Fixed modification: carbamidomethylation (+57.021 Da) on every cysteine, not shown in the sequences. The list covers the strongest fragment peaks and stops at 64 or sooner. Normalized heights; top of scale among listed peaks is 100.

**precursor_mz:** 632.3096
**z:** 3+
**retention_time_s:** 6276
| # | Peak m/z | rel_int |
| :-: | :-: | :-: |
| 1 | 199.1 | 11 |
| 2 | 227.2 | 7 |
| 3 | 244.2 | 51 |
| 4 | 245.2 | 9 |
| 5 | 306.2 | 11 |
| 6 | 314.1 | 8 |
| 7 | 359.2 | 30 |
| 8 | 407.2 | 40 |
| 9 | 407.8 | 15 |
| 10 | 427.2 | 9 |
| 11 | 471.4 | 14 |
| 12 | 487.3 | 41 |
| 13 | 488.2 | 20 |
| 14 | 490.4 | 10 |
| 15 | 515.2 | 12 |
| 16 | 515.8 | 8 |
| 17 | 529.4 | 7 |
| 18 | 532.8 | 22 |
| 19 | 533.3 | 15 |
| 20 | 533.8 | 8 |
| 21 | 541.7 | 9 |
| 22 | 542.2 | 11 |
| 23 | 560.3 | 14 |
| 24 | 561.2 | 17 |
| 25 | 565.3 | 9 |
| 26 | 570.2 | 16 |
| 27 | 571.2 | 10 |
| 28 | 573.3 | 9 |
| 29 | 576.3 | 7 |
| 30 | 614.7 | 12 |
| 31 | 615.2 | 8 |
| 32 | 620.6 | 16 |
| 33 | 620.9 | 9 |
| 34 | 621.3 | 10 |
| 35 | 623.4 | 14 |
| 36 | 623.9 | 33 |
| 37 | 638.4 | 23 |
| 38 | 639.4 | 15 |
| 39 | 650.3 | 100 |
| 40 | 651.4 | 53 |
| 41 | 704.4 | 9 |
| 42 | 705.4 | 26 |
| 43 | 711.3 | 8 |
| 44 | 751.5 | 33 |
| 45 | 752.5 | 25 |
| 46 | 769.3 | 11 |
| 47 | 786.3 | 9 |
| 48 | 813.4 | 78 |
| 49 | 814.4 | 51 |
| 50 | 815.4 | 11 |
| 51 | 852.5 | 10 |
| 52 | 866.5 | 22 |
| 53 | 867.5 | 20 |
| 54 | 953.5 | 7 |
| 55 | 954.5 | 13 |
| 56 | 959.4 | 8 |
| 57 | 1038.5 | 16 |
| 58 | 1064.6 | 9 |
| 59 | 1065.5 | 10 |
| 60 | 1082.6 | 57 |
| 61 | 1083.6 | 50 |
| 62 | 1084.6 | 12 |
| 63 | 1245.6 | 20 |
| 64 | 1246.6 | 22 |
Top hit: LPQWLLDSEYYQDPK (confidence 0.99)
Modified residues: none
Chemical formula: C89H127N19O27
Calculated monoisotopic mass: 1893.9149 Da
Error: -4.2 ppm
Explained intensity: 53%
Bond coverage: 9 of 14
Taxon: Prymnesium parvum
Neutral mass: 1893.907 Da
Residues the ladder does not order: L1-L5, P14-K15
Ions assigned:
650.3 → y5
813.4 → y6
1082.6 → b9
651.4 → y5 isotope
814.4 → y6 isotope
244.2 → y2
487.3 → y4
407.2 → y6^2
751.5 → b6
359.2 → y3
638.4 → b5
866.5 → b7
532.8 → b9-H2O^2
1245.6 → b10
623.4 → b10^2
515.2 → y8^2
541.7 → b9^2
1064.6 → b9-H2O
227.2 → y2-NH3
953.5 → b8

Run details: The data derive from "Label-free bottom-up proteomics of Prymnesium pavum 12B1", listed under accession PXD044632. Species sampled: Prymnesium parvum. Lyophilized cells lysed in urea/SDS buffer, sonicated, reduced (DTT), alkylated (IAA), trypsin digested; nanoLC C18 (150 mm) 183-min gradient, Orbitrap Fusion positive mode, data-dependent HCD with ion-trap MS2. Sample conditions: strain: 12B1; material: lyophilized cell pellet; extract: tryptic peptides (urea/SDS lysate). Proteins were digested with trypsin. MS/MS on Orbitrap Fusion, fragmentation by CID. Fragment tolerance: 0.5 m/z.